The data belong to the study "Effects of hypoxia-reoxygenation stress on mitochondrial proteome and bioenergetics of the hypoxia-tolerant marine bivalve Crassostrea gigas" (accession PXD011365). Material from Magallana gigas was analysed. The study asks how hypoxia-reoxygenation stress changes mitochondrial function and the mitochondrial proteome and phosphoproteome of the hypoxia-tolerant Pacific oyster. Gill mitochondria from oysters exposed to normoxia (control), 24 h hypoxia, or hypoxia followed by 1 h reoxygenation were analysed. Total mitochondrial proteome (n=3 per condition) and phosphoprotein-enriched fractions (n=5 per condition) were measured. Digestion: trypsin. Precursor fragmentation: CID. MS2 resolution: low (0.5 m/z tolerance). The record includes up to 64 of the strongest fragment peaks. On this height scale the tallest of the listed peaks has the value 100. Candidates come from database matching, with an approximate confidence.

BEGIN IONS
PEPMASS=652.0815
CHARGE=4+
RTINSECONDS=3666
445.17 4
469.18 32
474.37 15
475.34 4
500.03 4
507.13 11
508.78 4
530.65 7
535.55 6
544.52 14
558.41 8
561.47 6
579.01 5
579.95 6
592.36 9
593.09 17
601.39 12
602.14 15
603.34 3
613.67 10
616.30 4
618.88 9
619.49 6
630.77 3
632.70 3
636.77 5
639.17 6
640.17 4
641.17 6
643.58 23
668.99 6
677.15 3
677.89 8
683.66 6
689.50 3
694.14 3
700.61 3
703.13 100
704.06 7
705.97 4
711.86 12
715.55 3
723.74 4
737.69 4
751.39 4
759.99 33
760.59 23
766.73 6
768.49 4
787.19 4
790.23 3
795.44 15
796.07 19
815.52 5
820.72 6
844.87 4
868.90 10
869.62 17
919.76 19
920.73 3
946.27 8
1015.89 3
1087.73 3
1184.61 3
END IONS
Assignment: KQGMLPLTFANPADYDKIQPSDR
Posterior probability: 99%
Also possible: n/a
Molecular formula: C115H181N31O36S
Precursor error: -1.4 ppm
Ion assignments: 474.37 is y4, 715.55 is y6, 618.88 is y10++, 703.13 is y12++, 469.18 is y12+++, 759.99 is y13++, 507.13 is y13+++, 795.44 is y14++, 868.90 is y15++, 919.76 is y16++, 613.67 is y16+++, 445.17 is b4, 558.41 is b5, 768.49 is b7, 869.62 is b8, 1087.73 is b10, 544.52 is b10++, 601.39 is b11++, 946.27 is b17++, 592.36 is b11-H2O++, 475.34 is y4 M+1